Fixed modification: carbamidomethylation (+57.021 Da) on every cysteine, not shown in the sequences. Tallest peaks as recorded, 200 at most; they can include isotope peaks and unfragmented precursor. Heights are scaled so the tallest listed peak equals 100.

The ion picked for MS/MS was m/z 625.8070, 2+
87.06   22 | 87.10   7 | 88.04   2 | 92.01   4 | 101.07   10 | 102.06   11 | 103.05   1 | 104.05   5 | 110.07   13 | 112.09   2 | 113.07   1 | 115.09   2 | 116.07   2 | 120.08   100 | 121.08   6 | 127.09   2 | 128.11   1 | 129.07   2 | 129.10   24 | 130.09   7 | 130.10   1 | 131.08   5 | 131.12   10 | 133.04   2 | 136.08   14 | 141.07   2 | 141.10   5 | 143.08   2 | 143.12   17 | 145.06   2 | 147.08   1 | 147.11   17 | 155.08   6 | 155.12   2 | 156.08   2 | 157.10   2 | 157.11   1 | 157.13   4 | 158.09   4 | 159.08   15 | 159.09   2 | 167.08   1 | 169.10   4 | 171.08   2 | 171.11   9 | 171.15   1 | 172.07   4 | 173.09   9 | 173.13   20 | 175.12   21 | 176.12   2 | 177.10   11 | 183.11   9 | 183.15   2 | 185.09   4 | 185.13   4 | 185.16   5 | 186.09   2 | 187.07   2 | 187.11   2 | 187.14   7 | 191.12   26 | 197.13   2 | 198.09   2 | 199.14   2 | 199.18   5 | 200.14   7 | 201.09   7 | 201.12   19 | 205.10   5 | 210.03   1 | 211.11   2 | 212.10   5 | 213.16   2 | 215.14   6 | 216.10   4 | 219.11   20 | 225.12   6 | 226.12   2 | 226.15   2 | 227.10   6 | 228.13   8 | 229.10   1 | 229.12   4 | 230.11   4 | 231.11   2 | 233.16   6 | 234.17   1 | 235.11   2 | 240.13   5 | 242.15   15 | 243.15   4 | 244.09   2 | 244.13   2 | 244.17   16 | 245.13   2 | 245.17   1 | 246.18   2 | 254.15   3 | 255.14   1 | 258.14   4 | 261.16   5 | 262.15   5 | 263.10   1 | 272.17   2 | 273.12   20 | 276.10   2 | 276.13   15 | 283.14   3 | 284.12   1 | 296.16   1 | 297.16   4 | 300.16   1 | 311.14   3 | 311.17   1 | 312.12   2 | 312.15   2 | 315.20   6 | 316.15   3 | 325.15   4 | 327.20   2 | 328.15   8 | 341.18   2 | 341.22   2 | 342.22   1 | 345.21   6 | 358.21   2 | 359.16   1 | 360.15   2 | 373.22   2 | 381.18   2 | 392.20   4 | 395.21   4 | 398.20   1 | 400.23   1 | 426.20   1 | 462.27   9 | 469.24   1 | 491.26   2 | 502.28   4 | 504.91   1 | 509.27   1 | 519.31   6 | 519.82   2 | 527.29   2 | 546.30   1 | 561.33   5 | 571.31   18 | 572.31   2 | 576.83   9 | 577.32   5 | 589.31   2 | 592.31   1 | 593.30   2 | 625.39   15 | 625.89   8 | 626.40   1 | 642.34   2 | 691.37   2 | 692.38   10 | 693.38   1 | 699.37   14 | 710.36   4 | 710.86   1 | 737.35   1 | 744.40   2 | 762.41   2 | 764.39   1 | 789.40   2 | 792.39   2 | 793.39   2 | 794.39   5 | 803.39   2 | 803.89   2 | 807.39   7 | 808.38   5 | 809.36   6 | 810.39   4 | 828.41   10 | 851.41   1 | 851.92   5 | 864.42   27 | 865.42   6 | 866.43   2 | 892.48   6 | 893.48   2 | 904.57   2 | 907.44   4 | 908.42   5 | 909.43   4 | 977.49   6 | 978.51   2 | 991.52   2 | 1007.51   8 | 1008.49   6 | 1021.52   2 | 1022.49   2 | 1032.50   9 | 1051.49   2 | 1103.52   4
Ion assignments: Imm-E = 102.06, Imm-F = 120.08, Imm-F M+1 = 121.08, y(1)-18 = 129.10, y(1)-17 = 130.09, y(1) = 147.11, a(2) = 191.12, b(2) = 219.11, internal GAP = 226.12, y(2)-18 = 226.15, y(2) = 244.17, y(2) M+1 = 245.17, b(3) = 276.13, y(3)-18 = 327.20, internal PET = 328.15, y(7)-18^2+ = 341.18, y(3) = 345.21, y(5) = 571.31, y(5) M+1 = 572.31, y(6) = 642.34, y(7) = 699.37, y(8) = 828.41, y(10) = 1032.50
ID: FAGFEGAPETPK
Confidence: 0.99
Formula: C58H83N13O18 | Precursor mass error: +1.2 ppm | Explained intensity: 29% | Protein: tRNA-binding domain-containing protein (PANT1444_LOCUS18764, A0A7S0I019) | Residues: 357-368 | Taxon: Phaeocystis antarctica | Measured neutral mass: 1249.599 Da | Cleavage: one end was not made by the enzyme | Residues the ladder does not order: F1-A2, P8-E9

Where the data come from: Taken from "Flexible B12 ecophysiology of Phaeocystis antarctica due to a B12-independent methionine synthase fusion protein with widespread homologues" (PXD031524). This one is from Phaeocystis antarctica. Tryptic digests of culture proteins; trap and C18 reverse-phase nano-LC (140 min gradient) on a Q Exactive Orbitrap, data-dependent top-10 MS2, label-free. Protease for the digest: trypsin. The instrument was Q Exactive.